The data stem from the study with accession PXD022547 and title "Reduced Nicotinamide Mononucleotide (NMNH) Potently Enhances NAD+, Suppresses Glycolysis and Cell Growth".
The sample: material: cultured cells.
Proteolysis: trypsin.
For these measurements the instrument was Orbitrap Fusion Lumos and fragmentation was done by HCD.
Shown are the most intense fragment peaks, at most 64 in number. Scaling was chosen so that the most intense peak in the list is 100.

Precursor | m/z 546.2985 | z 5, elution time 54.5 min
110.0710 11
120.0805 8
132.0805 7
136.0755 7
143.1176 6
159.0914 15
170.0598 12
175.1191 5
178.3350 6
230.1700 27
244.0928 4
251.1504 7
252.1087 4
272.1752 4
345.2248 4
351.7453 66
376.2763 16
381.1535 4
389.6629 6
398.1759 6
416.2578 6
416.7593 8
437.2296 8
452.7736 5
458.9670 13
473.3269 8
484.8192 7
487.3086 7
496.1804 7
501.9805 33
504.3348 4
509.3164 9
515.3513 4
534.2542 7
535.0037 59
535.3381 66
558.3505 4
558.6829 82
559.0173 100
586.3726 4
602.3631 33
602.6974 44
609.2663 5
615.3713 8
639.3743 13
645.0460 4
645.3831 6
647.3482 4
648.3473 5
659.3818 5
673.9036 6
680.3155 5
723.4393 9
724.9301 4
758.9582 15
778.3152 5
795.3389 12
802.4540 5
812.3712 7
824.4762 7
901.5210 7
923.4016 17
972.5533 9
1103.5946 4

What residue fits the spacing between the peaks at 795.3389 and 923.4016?
Taking the difference yields 128.0627, in agreement with glutamine (Q), residue mass 128.0586.

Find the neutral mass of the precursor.
That works out to 2726.456 Da: (m/z − 1.00728) × 5.

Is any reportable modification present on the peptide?
Yes. Mods: a TMT 6/10/11-plex tag on K12 and a TMT 6/10/11-plex tag on K19.

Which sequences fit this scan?
WLHNEDQMAVEK[TMT6plex]LSDGIRK[TMT6plex]
Estimated confidence: 0.99

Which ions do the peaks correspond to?
imm. H: 110.0710
imm. W: 159.0914
tag ion: 230.1700
internal-NE: 244.0928
internal-LH: 251.1504
internal-HN: 252.1087
a2: 272.1752
y4(2+): 351.7453
y1: 376.2763
internal-HNE: 381.1535
b6-NH3(2+): 389.6629
b6(2+): 398.1759
b3: 437.2296
y6(2+): 452.7736
y8(3+): 458.9670
internal-EK[TMT6plex]: 487.3086
internal-HNED: 496.1804
y9(3+): 501.9805
y7(2+): 509.3164
y2-NH3: 515.3513
y10(3+): 535.0037
y10(3+) M+1: 535.3381
y11(3+): 558.6829
y11(3+) M+1: 559.0173
internal-VEK[TMT6plex]: 586.3726
y12(3+): 602.3631
y12(3+) M+1: 602.6974
y13(3+): 645.0460
y13(3+) M+1: 645.3831
b5: 680.3155
b6-NH3: 778.3152
b6: 795.3389
b7: 923.4016

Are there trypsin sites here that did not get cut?
The missed-cleavage count is 2, with no cut after K12 and R18.

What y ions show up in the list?
y1, y4, y6, y7, y8, y9, y10, y11, y12 and y13.

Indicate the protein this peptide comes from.
Transaldolase (TALDO1, P37837), residues 296 to 314.